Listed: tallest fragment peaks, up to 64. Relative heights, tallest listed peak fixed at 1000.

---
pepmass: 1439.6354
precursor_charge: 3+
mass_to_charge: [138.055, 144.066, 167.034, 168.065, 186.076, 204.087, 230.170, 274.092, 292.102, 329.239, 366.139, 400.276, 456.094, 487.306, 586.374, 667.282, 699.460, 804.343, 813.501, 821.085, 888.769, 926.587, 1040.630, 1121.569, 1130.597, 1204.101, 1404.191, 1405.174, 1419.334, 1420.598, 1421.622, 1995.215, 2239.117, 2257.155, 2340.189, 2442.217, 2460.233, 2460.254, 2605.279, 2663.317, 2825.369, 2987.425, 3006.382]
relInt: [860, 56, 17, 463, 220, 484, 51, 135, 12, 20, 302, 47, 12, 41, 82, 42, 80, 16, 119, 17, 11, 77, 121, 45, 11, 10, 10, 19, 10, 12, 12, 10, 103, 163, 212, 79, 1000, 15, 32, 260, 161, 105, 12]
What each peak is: 667.282 y6; 804.343 y7 +H; 329.239 b1 +[TMT6plex]-V; 400.276 b2 +A; 487.306 b3 +S; 586.374 b4 +V; 699.460 b5 +I; 813.501 b6 +N; 926.587 b7 +I; 1040.630 b8 +N; 138.055 ox HexNAc fragment; 144.066 ox HexNAc fragment; 168.065 ox HexNAc-2H2O; 186.076 ox HexNAc-H2O; 204.087 ox HexNAc; 274.092 ox NeuAc-H2O; 292.102 ox NeuAc; 366.139 ox HexHexNAc; 2257.155 Y0; 2460.233 Y1; 2663.317 Y2; 2825.369 Y3; 2987.425 Y4; 230.170 cleaved tag
Call: [TMT6plex]-VASVININPNTTHSTGSC[Carbamidomethyl]R plus an N-glycan near 2060 Da; its composition is open
Certainty: high
Measured neutral mass: 4315.884 Da

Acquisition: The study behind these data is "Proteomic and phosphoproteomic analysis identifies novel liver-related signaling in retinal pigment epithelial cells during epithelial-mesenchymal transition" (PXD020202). The sample is from Homo sapiens. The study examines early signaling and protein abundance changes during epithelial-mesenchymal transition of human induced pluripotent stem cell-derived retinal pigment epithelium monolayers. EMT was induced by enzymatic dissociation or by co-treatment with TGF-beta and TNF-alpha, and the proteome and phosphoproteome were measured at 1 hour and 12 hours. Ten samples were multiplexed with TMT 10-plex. Conditions of this sample: strain: hiPSC-derived retinal pigment epithelium (from IMR-90 fibroblast iPSCs); material: cells. The protein sample was treated with trypsin for digestion. The instrument used was Q Exactive. Fragment peaks have been charge-reduced to 1+ wherever their charge could be determined.